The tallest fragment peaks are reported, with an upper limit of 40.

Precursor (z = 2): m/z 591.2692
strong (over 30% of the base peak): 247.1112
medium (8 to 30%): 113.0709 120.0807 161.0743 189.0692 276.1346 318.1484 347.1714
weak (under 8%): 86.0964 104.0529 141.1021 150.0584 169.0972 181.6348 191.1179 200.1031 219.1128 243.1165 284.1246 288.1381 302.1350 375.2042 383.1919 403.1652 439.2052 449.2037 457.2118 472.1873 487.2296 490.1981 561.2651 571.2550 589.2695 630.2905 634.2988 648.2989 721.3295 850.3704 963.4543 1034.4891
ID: GMVDSVFQAPM
Confidence: near certain
Modified residues: none
Chemical formula: C51H80N12O16S2
Calculated monoisotopic mass: 1180.5257 Da
Precursor mass error: -1.5 ppm
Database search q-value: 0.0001
Measured neutral mass: 1180.524 Da
Fragment matches: y1 150.0584 | y2 247.1112 | y3 318.1484 | b2 189.0692 | b3 288.1381 | b4 403.1652 | b5 490.1981 | b6 589.2695 | b5-H2O 472.1873 | b6-H2O 571.2550 | a2 161.0743 | AP-CO internal 141.1021 | AP internal 169.0972 | QA internal 200.1031 | FQ internal 276.1346 | VDS-H2O internal 284.1246 | VDS internal 302.1350 | FQA internal 347.1714 | VFQ internal 375.2042 | DSVF internal 449.2037 | imm(M) 104.0529 | imm(F) 120.0807

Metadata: Taxon: Arabidopsis thaliana. Proteins were cut into peptides with trypsin. Spectra from Orbitrap Fusion, fragmentation method HCD.